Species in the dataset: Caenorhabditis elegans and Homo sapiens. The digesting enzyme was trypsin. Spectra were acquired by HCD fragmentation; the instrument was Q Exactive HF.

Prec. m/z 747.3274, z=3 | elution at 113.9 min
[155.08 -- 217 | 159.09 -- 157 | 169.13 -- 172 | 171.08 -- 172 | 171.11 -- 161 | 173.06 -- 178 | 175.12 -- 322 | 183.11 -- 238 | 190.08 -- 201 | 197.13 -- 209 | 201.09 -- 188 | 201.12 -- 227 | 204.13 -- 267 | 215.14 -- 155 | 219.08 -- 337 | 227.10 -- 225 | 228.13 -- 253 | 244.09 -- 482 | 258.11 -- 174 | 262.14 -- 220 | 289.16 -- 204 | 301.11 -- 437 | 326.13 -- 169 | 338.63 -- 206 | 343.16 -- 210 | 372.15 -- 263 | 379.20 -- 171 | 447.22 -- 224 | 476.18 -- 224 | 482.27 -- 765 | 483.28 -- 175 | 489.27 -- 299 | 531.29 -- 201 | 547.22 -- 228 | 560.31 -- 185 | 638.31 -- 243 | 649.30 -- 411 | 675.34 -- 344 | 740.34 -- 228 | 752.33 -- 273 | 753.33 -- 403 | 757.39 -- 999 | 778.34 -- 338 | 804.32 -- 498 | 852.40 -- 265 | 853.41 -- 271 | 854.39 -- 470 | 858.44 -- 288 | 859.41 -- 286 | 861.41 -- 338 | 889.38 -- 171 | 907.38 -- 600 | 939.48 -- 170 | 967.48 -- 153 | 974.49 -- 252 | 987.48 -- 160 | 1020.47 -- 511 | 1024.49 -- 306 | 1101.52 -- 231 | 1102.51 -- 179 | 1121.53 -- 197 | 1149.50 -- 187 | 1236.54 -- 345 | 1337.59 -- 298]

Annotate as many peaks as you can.
155.08 (b2-CH4SO), 219.08 (b2), 228.13 (int(GGL)), 258.11 (int(AGE)), 262.14 (y2), 343.16 (int(GGLD)), 476.18 (b5), 489.27 (y5), 547.22 (b6), 649.30 (y6), 778.34 (y7), 804.32 (b8), 889.38 (y8-H2O), 907.38 (y8), 1020.47 (y9), 1149.50 (y10), 1236.54 (y11), 1337.59 (y12)

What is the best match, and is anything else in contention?
M(ox)AGEAAEQVTSEIEEC(cam)GGLDK
Estimated confidence: very strong
Close rivals: -

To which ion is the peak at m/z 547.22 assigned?
What appears at m/z 547.22 is b6, namely the first 6 residues (MAGEAA), charge 1+.

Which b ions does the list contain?
b2, b5, b6 and b8.

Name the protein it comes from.
Importin subunit alpha-3 (ima-3, Q19969, Caenorhabditis elegans), residues 434 to 454; number of other genes with the same peptide: 1.

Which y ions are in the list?
y2, y5, y6, y7, y8, y9, y10, y11 and y12.